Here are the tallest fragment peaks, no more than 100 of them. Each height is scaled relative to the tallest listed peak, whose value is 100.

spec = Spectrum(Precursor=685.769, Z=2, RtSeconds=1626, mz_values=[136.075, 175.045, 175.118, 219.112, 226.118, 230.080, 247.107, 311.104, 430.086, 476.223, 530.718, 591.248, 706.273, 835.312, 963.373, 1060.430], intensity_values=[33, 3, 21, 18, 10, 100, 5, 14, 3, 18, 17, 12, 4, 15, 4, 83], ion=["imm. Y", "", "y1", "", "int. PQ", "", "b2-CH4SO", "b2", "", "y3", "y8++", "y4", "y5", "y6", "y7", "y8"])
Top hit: YM[+15.9949]PQEDDWDR
Confidence: 99%
Modified residues: oxidation on M2; Molecular formula: C58H79N15O22S; Calculated monoisotopic mass: 1369.5245 Da; Order taken from the database: Y1-M2, W8-D9

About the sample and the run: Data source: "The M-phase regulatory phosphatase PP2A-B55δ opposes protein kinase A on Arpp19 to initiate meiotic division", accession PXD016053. The sample derives from Xenopus laevis. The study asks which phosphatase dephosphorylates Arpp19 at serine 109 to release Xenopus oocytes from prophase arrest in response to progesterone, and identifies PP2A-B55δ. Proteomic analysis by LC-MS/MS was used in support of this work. Protease used: trypsin. The instrument was Q Exactive Plus.